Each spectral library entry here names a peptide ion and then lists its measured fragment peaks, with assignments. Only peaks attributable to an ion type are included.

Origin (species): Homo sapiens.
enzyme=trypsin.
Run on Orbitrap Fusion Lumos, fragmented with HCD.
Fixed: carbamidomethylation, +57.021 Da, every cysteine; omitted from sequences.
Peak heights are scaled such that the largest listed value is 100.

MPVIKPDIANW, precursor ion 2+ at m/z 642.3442
159.092;100.0 <immonium W>
201.105;16.6 <a2>
205.097;36.0 <y1>
229.100;12.6 <b2>
300.170;15.5 <a3>
302.113;23.9 <y2-17>
310.212;14.8 <int(PVI)>
319.140;23.1 <y2>
328.168;47.8 <b3>
413.257;10.5 <a4>
441.253;18.2 <b4>
511.254;6.5 <int(PDIAN)>
569.347;9.2 <b5>
715.340;9.7 <y6>
843.436;7.4 <y7>
965.548;7.6 <b9>
Chance of being right: 0.99

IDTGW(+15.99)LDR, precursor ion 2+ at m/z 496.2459
175.118;25.9 <y1>
201.123;33.7 <a2>
229.118;43.6 <b2>
290.145;12.5 <y2>
303.156;5.7 <y4^2>
403.228;20.9 <y3>
587.290;17.5 <y4-18>
605.303;16.2 <y4>
644.313;6.2 <y5-18>
662.323;35.5 <y5>
763.372;100.0 <y6>
860.385;28.9 <y7-18>
878.397;74.4 <y7>
Chance of being right: 0.90